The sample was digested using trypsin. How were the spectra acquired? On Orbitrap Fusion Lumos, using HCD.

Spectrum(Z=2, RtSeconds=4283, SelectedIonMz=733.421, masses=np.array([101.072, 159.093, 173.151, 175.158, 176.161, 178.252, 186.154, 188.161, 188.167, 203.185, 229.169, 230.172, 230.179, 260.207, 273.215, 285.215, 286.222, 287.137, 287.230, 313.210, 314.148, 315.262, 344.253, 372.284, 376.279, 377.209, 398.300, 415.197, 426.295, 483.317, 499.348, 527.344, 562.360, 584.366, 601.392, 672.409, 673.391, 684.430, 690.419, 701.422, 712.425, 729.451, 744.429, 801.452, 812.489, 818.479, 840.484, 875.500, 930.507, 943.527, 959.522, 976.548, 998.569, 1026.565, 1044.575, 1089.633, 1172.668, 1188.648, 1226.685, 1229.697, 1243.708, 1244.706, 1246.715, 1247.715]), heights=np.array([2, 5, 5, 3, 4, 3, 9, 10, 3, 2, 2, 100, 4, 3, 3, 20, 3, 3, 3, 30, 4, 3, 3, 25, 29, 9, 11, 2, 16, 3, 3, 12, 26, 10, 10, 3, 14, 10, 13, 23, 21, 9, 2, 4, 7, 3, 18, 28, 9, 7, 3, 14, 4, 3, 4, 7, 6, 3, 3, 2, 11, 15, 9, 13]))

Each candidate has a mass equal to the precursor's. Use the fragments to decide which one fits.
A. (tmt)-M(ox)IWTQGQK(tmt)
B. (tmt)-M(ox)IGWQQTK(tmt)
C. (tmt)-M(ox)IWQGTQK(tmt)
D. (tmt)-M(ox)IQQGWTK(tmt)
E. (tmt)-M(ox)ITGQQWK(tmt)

E
Matched fragment ions of the b and y series: 4 for A, 4 for B, 4 for C, 4 for D and 8 for E.

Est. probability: 0.99
Fragment annotation: immonium Q = 101.072, immonium W = 159.093, cleaved tag = 230.172, int(TGQ) = 287.137, int(GQQ) = 314.148, y1 = 376.279, b1 = 377.209, int(TGQQ) = 415.197, b2-CH4SO = 426.295, b3-CH4SO = 527.344, y2 = 562.360, b4-CH4SO = 584.366, y3-H2O = 672.409, y3-NH3 = 673.391, y3 = 690.419, precursor-CH4SO(2+) = 701.422, b5-CH4SO = 712.425, y4-NH3 = 801.452, y4 = 818.479, b6-CH4SO = 840.484, y5 = 875.500, y6-NH3 = 959.522, y6 = 976.548, b7-CH4SO = 1026.565, y7 = 1089.633